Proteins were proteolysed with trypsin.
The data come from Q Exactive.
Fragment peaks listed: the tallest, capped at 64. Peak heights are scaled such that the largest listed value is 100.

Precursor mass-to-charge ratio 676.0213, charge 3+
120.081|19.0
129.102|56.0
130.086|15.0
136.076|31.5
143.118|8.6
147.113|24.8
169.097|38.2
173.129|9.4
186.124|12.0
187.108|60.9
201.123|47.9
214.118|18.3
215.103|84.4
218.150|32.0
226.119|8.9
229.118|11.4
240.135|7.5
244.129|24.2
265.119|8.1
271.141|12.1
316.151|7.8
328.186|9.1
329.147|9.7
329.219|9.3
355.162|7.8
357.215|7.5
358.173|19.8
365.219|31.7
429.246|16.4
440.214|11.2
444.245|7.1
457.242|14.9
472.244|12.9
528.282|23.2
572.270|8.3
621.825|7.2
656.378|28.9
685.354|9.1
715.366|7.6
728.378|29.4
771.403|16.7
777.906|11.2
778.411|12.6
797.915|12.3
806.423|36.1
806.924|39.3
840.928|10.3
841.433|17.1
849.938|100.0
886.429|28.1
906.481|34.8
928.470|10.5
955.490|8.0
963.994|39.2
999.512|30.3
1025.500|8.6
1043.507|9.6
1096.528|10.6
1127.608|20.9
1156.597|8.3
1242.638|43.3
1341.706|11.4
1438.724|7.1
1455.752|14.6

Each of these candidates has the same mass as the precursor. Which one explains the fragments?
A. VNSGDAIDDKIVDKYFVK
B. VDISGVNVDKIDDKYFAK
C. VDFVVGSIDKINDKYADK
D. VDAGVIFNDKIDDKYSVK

It's B: VDISGVNVDKIDDKYFAK. Ion types: b and y; matched: 4 for A, 23 for B, 4 for C and 4 for D.

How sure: very high
Assignments:
120.081 → imm. F
129.102 → y1-H2O
130.086 → y1-NH3
136.076 → imm. Y
147.113 → y1
186.124 → internal-VN-CO
187.108 → a2
201.123 → y2-NH3
214.118 → internal-VN
215.103 → b2
218.150 → y2
229.118 → internal-DI
244.129 → internal-DK
271.141 → internal-GVN
316.151 → internal-DIS
328.186 → b3
329.147 → internal-NVD
357.215 → internal-DKI
358.173 → internal-SGVN
365.219 → y3
444.245 → a5
457.242 → internal-NVDK
472.244 → b5
528.282 → y4
621.825 → y10^2
656.378 → y5
685.354 → b7
728.378 → y12^2
771.403 → y6
777.906 → y13^2
778.411 → y13^2 13C
797.915 → y14-NH3^2
806.423 → y14^2
806.924 → y14^2 13C
840.928 → y15-H2O^2
841.433 → y15-NH3^2
849.938 → y15^2
886.429 → y7
906.481 → y16^2
955.490 → y17-NH3^2
963.994 → y17^2
999.512 → y8
1127.608 → y9
1242.638 → y10
1341.706 → y11
1438.724 → y12-NH3
1455.752 → y12